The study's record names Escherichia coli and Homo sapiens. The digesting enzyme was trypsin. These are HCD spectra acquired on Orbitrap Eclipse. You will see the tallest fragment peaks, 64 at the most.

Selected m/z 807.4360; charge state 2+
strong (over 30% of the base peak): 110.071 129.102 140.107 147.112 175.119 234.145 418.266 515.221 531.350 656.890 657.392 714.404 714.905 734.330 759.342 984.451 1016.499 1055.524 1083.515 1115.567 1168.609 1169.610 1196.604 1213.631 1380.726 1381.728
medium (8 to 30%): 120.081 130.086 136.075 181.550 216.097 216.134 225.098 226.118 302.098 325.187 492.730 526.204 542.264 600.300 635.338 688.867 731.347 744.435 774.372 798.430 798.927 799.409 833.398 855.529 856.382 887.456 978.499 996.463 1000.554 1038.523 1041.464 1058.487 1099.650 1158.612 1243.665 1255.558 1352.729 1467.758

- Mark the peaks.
  147.112 y1 +K | 234.145 y2 +S | 418.266 y3 +K[Propionyl] | 531.350 y4 +I | 855.529 y7 +PQV | 1099.650 y9 +PF | 656.890 y11++ +GR | 714.404 y12++ +D | 302.098 b3 +ADD | 515.221 b5 +GR | 759.342 b7 +PF | 984.451 b9 +PQ | 492.730 b9++ | 1083.515 b10 +V | 542.264 b10++ | 1196.604 b11 +I | 1380.726 b12 +K[Propionyl] | 1467.758 b13 +S | 129.102 y1-H2O | 130.086 y1-NH3 | 216.134 y2-H2O | 731.347 a7 | 1055.524 a10 | 1168.609 a11 | 1352.729 a12 | 798.430 p-H2O++ | 798.927 p-NH3++ | 226.118 internal PQ | 325.187 internal PQV | 120.081 immonium F | 657.392 y11++ M+1 | 714.905 y12++ M+1 | 1169.610 a11 M+1 | 1381.728 b12 M+1

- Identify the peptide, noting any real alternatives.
  ADDGRPFPQVIK[Propionyl]SK - fairly high, 90%

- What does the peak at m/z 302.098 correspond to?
  m/z 302.098 = b3; the first 3 residues (ADD), charge 1+.

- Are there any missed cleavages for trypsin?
  Count: 0.

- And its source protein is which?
  Fructose-bisphosphate aldolase A (ALDOA, P04075, Homo sapiens), residues 88 to 101.

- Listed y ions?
  y1, y2, y3, y4, y7, y9, y11 and y12.